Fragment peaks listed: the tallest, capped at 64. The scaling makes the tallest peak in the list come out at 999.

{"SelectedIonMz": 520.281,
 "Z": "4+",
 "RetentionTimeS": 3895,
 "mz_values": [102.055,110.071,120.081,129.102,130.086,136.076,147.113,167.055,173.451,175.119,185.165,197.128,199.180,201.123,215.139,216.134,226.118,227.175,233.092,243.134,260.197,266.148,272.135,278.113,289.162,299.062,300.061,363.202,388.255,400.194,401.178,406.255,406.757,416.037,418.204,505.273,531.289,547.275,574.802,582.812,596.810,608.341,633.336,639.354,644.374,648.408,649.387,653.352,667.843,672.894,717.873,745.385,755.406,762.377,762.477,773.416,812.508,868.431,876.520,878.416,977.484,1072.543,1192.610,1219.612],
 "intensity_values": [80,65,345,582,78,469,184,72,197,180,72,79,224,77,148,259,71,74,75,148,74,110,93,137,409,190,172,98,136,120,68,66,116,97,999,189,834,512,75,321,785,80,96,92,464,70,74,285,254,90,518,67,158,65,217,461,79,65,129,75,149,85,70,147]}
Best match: SKFDAYRPQVIELLENR [99%]
Mods: none | Calculated mass: 2077.0956 Da | Bonds covered: 11 of 16 | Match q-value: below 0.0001 | Precursor neutral mass: 2077.095 Da
Annotation:
ion	m/z
y1 +R	175.119
y2 +N	289.162
y3 +E	418.204
y4 +L	531.289
y4 2+	266.148
y5 +L	644.374
y6 +E	773.416
b2 +SK	216.134
b3 +F	363.202
b7	868.431
b9 2+ +PQ	547.275
b10 +V	1192.610
b10 2+	596.810
b11 2+ +I	653.352
b12 2+ +E	717.873
y2-NH3	272.135
y3-H2O	400.194
y3-NH3	401.178
y6-H2O	755.406
int. LL-CO	199.180
int. IE-CO	215.139
int. PQ	226.118
int. LL	227.175
int. IE	243.134
E immonium	102.055
F immonium	120.081
Y immonium	136.076

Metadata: Species in the dataset: Sulfurospirillum multivorans and Sulfurospirillum cavolei NBRC 109482. Conditions of this sample: material: cells; extract: crude extract, short SDS gel cleanup. The protease used was trypsin. MS instrument: Orbitrap Fusion | fragmentation: HCD.